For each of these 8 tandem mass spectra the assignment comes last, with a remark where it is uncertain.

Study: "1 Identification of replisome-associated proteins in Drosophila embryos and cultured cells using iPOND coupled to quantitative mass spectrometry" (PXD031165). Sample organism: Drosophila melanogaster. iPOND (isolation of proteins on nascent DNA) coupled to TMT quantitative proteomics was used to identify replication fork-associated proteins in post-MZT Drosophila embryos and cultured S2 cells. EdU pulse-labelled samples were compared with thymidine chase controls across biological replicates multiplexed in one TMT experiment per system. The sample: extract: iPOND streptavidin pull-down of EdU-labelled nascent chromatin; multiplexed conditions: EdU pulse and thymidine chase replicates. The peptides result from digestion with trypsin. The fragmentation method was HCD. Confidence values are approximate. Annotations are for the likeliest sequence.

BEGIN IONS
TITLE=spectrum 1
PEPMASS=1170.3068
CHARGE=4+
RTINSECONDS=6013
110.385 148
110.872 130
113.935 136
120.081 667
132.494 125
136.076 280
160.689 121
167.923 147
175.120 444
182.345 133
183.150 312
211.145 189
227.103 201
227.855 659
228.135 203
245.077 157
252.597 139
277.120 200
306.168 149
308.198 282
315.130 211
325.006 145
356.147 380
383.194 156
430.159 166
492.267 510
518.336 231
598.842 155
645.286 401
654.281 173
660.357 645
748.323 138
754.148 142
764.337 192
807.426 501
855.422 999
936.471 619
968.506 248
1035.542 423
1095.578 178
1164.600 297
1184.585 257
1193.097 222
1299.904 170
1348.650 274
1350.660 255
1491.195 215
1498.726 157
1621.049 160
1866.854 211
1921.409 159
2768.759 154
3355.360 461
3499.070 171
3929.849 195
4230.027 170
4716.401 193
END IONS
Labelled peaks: 175.120 = y1 +R, 645.286 = y5, 855.422 = y7 +PL, 968.506 = y8 +L, 1184.585 = y10 +SE, 492.267 = b2 +[+229.1629]-FD, 660.357 = b4 +PA, 807.426 = b5 +F, 936.471 = b6 +E, 1035.542 = b7 +V, 308.198 = internal PPL, 315.130 = internal QAD, 356.147 = internal PEE, 430.159 = internal DENA, 518.336 = internal PPLPL, 120.081 = imm F, 136.076 = imm Y
Proposed sequence: [+229.1629]-FDPAFEVQADFYGFDENAPPLPLPEEYYSELPLPEEDR selected as M+3, leaning; alternatively [+229.1629]-FDPAFEVQ[+0.9840]ADFYGFDENAPPLPLPEEYYSELPLPEEDR selected as M+2, doubtful
The extra dalton could be deamidation or an isotope peak.

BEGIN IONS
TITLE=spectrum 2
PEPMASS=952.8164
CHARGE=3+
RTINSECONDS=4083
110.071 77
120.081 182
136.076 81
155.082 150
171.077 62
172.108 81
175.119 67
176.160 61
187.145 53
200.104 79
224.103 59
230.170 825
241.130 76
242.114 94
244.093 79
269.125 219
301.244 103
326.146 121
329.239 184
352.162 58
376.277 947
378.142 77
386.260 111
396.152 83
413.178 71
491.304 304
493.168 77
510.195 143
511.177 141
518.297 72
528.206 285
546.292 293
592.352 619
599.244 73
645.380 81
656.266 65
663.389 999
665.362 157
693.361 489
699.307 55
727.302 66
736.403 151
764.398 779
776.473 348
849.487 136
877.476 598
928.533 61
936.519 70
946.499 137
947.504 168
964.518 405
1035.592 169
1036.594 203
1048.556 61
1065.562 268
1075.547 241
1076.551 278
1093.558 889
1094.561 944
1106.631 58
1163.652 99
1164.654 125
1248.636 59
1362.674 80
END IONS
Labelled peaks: 376.277 = y1 +K[+229.1629], 491.304 = y2 +D, 592.352 = y3 +T, 663.389 = y4 +A, 776.473 = y5 +I, 1035.592 = y8 +AST, 518.297 = y8++, 1106.631 = y9 +A, 1163.652 = y10 +G, 329.239 = b1 +[+229.1629]-V, 386.260 = b2 +G, 546.292 = b3 +C[+57.0215], 693.361 = b4 +F, 764.398 = b5 +A, 877.476 = b6 +L, 964.518 = b7 +S, 1093.558 = b8 +E, 645.380 = y4-H2O, 946.499 = b7-H2O, 1075.547 = b8-H2O, 301.244 = a1, 665.362 = a4, 736.403 = a5, 849.487 = a6, 936.519 = a7, 1065.562 = a8, 155.082 = internal PG, 200.104 = internal AGA, 244.093 = internal DAG, 269.125 = internal PGN, 326.146 = internal PGNG, 413.178 = internal PGNGS, 528.206 = internal PGNGSD, 120.081 = imm F, 230.170 = tag ion, 947.504 = b7-H2O 13C, 1036.594 = y8 13C, 1076.551 = b8-H2O 13C, 1094.561 = b8 13C, 1164.654 = y10 13C
Proposed sequence: [+229.1629]-VGC[+57.0215]FALSEPGNGSDAGAASTIATDK[+229.1629] selected as M+2, fairly confident
Protein: Short-chain specific acyl-CoA dehydrogenase, mitochondrial (Arc42, Q9VDT1)

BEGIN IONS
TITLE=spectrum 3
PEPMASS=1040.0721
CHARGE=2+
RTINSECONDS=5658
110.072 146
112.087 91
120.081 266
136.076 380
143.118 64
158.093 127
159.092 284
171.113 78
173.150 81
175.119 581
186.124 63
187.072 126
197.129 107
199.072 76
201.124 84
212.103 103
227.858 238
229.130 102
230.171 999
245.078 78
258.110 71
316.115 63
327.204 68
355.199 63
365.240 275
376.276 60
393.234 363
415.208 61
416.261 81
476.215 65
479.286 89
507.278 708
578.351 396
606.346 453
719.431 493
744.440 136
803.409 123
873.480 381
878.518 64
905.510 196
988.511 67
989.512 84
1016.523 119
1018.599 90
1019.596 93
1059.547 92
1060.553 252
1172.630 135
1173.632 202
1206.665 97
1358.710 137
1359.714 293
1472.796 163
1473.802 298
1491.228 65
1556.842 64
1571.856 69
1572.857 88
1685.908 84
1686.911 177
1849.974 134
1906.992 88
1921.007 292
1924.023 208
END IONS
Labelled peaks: 175.119 = y1 +R, 416.261 = y4 +GLA, 744.440 = y7 +VQT, 873.480 = y8 +E, 988.511 = y9 +D, 1059.547 = y10 +A, 1172.630 = y11 +I, 1358.710 = y12 +W, 393.234 = b1 +[+229.1629]-Y, 507.278 = b2 +N, 606.346 = b3 +V, 719.431 = b4 +L, 905.510 = b5 +W, 1018.599 = b6 +I, 158.093 = y1-NH3, 229.130 = y2-NH3, 365.240 = a1, 479.286 = a2, 578.351 = a3, 143.118 = internal GL-CO, 171.113 = internal GL, 187.072 = internal AD, 245.078 = internal DE, 316.115 = internal ADE, 327.204 = internal NVL, 112.087 = imm R-NH3, 136.076 = imm Y, 159.092 = imm W, 230.171 = tag ion, 989.512 = y9 13C, 1019.596 = b6 13C, 1060.553 = y10 13C, 1173.632 = y11 13C, 1359.714 = y12 13C
Proposed sequence: [+229.1629]-YNVLWIADEVQTGLAR selected as M+2, confident
Protein: Ornithine aminotransferase, mitochondrial (Oat, Q9VW26)

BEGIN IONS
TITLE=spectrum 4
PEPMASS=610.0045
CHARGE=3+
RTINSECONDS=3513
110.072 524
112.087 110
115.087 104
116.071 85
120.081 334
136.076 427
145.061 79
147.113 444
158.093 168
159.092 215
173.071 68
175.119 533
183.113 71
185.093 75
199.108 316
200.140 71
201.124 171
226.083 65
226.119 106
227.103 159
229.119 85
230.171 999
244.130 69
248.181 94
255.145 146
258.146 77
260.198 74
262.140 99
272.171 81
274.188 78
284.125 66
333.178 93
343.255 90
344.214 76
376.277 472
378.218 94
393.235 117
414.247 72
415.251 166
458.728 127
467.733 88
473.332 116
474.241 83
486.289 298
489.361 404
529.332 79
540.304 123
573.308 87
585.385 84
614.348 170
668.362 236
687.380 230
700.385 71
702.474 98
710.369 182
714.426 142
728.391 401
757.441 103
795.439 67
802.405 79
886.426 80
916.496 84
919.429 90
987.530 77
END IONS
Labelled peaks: 175.119 = y1 +R, 272.171 = y2 +P, 414.247 = y4 +AA, 687.380 = y7 +SSV, 802.405 = y8 +N[+0.9840], 344.214 = b1 +[+229.1629]-N, 415.251 = b2 +A, 486.289 = b3 +A, 614.348 = b4 +Q, 728.391 = b5 +N, 158.093 = y1-NH3, 255.145 = y2-NH3, 258.146 = internal SVA, 112.087 = imm R-NH3, 230.171 = tag ion
Proposed sequence: [+229.1629]-NAAQNIALN[+0.9840]SSVAAPR selected as M+1, fairly confident
Protein: LD43819p (Dmel\CG1416, Q9V9Q4)

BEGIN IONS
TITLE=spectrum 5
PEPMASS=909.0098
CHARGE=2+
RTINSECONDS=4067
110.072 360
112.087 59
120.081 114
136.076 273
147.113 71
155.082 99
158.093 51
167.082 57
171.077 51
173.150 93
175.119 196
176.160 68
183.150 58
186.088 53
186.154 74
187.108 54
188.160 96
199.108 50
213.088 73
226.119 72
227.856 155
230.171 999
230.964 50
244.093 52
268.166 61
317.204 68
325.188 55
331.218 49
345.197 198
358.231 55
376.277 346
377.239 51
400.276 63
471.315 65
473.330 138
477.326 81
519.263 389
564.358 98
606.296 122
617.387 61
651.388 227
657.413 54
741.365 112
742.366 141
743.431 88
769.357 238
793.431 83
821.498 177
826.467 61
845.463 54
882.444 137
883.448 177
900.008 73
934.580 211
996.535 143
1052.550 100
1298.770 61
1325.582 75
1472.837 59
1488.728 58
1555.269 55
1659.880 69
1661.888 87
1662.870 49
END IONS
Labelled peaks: 376.277 = y1 +K[+229.1629], 477.326 = y2 +T, 564.358 = y3 +S, 651.388 = y4 +S, 821.498 = y6 +GL, 934.580 = y7 +L, 317.204 = b1 +[+229.1629]-S, 519.263 = b3 +SD, 606.296 = b4 +S, 769.357 = b5 +Y, 882.444 = b6 +I, 1052.550 = b8 +LG, 741.365 = a5, 136.076 = imm Y, 230.171 = tag ion, 742.366 = a5 13C, 883.448 = b6 13C
Proposed sequence: [+229.1629]-SSDSYILGLSSTK[+229.1629] selected as M+1, confident
Protein: Sorting nexin (SH3PX1, Q9NCC3)

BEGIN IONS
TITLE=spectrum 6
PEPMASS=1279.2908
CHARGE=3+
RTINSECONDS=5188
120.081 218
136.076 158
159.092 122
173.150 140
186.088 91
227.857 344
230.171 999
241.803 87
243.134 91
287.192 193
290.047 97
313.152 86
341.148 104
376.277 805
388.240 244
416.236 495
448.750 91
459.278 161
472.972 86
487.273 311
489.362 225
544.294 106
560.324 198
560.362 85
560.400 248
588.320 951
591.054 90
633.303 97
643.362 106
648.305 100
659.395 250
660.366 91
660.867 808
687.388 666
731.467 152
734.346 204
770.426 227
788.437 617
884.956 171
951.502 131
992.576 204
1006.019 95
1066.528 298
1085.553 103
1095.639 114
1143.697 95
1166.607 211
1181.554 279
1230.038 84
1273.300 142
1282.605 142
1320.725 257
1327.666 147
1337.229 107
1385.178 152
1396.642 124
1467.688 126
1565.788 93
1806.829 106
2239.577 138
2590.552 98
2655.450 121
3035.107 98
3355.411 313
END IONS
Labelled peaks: 376.277 = y1 +K[+229.1629], 489.362 = y2 +I, 560.400 = y3 +A, 731.467 = y5 +GN, 992.576 = y7 +FN, 1320.725 = y10 +GRD, 660.867 = y10++, 884.956 = y13++ +WFD, 1006.019 = y15++ +IE, 1327.666 = y22++, 1385.178 = y23++ +D, 287.192 = b1 +[+229.1629]-G, 416.236 = b2 +E, 487.273 = b3 +A, 588.320 = b4 +T, 687.388 = b5 +V, 788.437 = b6 +T, 951.502 = b7 +Y, 1066.528 = b8 +D, 1181.554 = b9 +D, 1282.605 = b10 +T, 1396.642 = b11 +N, 1467.688 = b12 +A, 1565.788 = y12-NH3, 770.426 = b6-H2O, 1806.829 = b16-H2O, 388.240 = a2, 459.278 = a3, 560.324 = a4, 659.395 = a5, 186.088 = internal NA, 243.134 = internal IE, 120.081 = imm F, 136.076 = imm Y, 159.092 = imm W, 230.171 = tag ion
Proposed sequence: [+229.1629]-GEATVTYDDTNAAQSAIEWFDGRDFNGNAIK[+229.1629] selected as M+1, confident
Protein: RNA-binding protein cabeza (caz, Q27294)

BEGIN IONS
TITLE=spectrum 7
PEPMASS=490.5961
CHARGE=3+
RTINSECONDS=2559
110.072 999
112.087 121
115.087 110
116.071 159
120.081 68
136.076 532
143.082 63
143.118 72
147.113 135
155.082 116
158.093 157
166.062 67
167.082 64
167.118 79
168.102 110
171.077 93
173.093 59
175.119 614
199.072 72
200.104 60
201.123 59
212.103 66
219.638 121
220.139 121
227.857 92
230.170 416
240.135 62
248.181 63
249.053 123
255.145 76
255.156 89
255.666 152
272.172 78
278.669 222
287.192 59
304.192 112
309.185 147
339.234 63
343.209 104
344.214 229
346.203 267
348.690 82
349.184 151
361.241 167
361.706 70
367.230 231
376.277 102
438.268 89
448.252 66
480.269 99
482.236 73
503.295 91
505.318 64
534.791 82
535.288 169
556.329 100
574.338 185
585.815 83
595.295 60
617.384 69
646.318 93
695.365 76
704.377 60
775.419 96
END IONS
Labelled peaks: 175.119 = y1 +R, 503.295 = y4 +QSL, 574.338 = y5 +A, 367.230 = b1 +[+229.1629]-H, 438.268 = b2 +A, 219.638 = b2++, 255.156 = b3++ +A, 695.365 = b5 +AD, 158.093 = y1-NH3, 339.234 = a1, 110.072 = imm H, 112.087 = imm R-NH3, 230.170 = tag ion
Proposed sequence: [+229.1629]-HAAADAEAQSLR selected as M+1, confident
Protein: Nucleoprotein TPR (Mgtor, A1Z8P9)

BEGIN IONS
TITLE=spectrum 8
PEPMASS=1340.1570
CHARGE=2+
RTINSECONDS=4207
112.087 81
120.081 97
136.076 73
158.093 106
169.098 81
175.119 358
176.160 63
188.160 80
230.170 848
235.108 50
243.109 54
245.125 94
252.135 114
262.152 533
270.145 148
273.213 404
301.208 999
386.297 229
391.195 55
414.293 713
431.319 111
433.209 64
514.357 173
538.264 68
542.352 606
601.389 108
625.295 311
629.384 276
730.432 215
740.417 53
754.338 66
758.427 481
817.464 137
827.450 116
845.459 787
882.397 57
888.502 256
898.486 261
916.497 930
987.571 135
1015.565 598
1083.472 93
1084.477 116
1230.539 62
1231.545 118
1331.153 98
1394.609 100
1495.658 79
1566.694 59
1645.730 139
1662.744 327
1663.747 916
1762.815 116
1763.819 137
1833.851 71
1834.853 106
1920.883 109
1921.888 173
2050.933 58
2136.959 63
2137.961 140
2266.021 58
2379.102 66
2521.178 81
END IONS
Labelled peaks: 175.119 = y1 +R, 262.152 = y2 +S, 391.195 = y3 +E, 538.264 = y4 +F, 625.295 = y5 +S, 754.338 = y6 +E, 882.397 = y7 +Q, 1083.472 = y9 +SN, 1230.539 = y10 +F, 1662.744 = y14, 301.208 = b1 +[+229.1629]-A, 414.293 = b2 +L, 542.352 = b3 +Q, 629.384 = b4 +S, 758.427 = b5 +E, 845.459 = b6 +S, 916.497 = b7 +A, 1015.565 = b8 +V, 158.093 = y1-NH3, 245.125 = y2-NH3, 1645.730 = y14-NH3, 740.417 = b5-H2O, 827.450 = b6-H2O, 898.486 = b7-H2O, 273.213 = a1, 386.297 = a2, 514.357 = a3, 601.389 = a4, 730.432 = a5, 817.464 = a6, 888.502 = a7, 987.571 = a8, 169.098 = internal PA, 235.108 = internal FS, 243.109 = internal NQ, 252.135 = internal PAT-H2O, 270.145 = internal PAT, 433.209 = internal PATY, 112.087 = imm R-NH3, 120.081 = imm F, 136.076 = imm Y, 230.170 = tag ion, 1084.477 = y9 13C, 1231.545 = y10 13C, 1663.747 = y14 13C
Proposed sequence: [+229.1629]-ALQSESAVPATYFSNQESFESR selected as M+2, confident